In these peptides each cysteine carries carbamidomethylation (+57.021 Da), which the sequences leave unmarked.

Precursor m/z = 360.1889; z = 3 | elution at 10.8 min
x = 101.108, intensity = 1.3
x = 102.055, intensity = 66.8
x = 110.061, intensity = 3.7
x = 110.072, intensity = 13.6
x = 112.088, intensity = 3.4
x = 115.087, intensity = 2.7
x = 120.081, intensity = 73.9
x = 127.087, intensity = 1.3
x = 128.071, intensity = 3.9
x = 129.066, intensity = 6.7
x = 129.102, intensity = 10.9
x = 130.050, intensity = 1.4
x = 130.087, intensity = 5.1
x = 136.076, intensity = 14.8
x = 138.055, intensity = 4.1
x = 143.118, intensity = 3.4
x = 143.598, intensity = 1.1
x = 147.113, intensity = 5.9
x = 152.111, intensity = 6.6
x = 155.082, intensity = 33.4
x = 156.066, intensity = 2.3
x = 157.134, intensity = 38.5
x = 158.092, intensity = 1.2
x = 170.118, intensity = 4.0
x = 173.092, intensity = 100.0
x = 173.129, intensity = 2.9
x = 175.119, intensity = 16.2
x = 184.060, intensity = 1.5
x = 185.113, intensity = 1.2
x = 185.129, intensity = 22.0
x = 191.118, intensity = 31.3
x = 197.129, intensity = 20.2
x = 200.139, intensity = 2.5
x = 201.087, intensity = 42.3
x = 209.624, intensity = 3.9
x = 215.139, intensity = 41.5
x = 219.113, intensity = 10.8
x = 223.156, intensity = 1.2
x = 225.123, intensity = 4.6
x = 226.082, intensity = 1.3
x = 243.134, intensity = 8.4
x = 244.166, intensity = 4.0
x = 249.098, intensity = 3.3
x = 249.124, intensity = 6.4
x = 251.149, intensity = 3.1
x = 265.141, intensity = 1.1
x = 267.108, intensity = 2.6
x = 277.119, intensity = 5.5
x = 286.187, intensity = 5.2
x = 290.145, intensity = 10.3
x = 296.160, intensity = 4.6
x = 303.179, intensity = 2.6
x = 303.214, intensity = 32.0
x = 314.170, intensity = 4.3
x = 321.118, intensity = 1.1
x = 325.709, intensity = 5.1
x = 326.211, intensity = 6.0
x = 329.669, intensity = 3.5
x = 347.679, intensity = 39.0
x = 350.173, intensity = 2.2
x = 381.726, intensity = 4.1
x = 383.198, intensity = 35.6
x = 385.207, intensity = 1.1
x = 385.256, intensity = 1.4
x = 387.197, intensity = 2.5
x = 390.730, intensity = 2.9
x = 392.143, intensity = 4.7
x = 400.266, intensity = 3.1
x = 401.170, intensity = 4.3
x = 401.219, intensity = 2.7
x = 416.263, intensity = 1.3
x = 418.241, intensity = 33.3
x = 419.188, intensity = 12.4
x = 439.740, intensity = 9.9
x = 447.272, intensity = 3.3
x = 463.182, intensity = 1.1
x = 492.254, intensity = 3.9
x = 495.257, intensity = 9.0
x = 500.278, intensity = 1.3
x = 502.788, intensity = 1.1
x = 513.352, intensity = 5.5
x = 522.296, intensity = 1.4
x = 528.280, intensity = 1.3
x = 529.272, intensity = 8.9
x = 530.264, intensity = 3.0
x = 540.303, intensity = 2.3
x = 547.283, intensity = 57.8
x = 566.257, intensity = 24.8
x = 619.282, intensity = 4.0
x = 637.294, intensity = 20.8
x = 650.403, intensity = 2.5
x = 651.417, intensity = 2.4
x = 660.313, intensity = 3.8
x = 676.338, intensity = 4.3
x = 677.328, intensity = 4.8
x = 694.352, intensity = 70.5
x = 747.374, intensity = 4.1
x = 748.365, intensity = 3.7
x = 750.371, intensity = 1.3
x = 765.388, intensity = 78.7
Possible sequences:
* AEIAFEDRK, 99%
PTMs: none | Elemental formula: C47H75N13O16 | Calculated monoisotopic mass: 1077.5455 Da | Mass error: -0.6 ppm | Intensity explained: 75% | From protein: Filamin-C (FLNC, Q14315) | Residues: 2357-2365 | Organism: Homo sapiens
Explained peaks: y(1) 147.113; y(2) 303.214; y(2)++ 152.111; y(3) 418.241; y(3)++ 209.624; y(4) 547.283; y(5) 694.352; y(5)++ 347.679; y(6) 765.388; y(6)++ 383.198; y(7)++ 439.740; b(2) 201.087; b(3) 314.170; b(4) 385.207; y(1)-H2O 129.102; y(1)-NH3 130.087; y(2)-NH3 286.187; y(2)-NH3++ 143.598; y(4)-H2O 529.272; y(4)-H2O++ 265.141; y(5)-H2O 676.338; y(5)-NH3 677.328; y(6)-H2O 747.374; y(6)-NH3 748.365; y(8)-H2O++ 495.257; b(3)-H2O 296.160; a(2) 173.092; internal IA-CO 157.134; internal IA 185.129; internal AF-CO 191.118; internal EI-CO 215.139; internal AF 219.113; internal EI-H2O 225.123; internal EI 243.134; internal FE-CO 249.124; internal FE 277.119; internal FED 392.143; internal AFED 463.182; K immonium 101.108; E immonium 102.055; R-NH3 immonium 112.088; F immonium 120.081

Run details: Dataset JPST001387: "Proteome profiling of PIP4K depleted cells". The analysed material came from Homo sapiens. Sample conditions: strain: U2OS; material: cells. Digested with trypsin. The measurements were made on Q Exactive.